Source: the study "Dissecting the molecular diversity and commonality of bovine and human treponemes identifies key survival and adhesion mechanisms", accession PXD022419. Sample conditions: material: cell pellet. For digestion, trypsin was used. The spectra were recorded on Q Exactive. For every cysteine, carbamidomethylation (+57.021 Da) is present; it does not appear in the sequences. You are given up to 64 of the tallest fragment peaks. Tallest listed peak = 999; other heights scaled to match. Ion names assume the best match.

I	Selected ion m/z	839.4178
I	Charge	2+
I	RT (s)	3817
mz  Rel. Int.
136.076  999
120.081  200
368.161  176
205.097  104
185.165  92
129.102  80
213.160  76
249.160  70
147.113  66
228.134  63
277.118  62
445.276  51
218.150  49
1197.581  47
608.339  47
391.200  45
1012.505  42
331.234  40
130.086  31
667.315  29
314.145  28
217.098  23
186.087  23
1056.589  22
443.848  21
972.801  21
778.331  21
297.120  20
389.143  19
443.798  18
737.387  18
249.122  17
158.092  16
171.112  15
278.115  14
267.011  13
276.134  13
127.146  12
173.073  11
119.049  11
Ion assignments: [(147.113, "y1 +K"), (218.150, "y2 +A"), (331.234, "y3 +L"), (445.276, "y4 +N"), (608.339, "y5 +Y"), (737.387, "y6 +E"), (1012.505, "y9 +GAF"), (1197.581, "y11 +NA"), (205.097, "b2 +FG"), (368.161, "b3 +Y"), (129.102, "y1-H2O"), (130.086, "y1-NH3"), (158.092, "int(NA-CO)"), (186.087, "int(NA)"), (228.134, "int(IN)"), (249.122, "int(FE-CO)"), (276.134, "int(GAF)"), (277.118, "int(FE)"), (278.115, "int(YN)"), (314.145, "int(NAGA)"), (391.200, "int(YIN)"), (120.081, "F immonium"), (136.076, "Y immonium")]
Peptide call: FGYINAGAFEYNLAK, probability 0.99
Modifications: none
Molecular formula: C80H112N18O22
Precursor mass error: +0.7 ppm
Explained intensity: 82%
Bonds covered: 10 of 14
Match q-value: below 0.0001
Protein match: TDP-N-acetylfucosamine:lipid II N-acetylfucosaminyltransferase (TPHV1_10082, A0A0B7GPC7)
Protein positions: 132-146
Neutral mass: 1676.821 Da
Order not fixed by the main ion series: F1-G2, N5-A6, G7-F9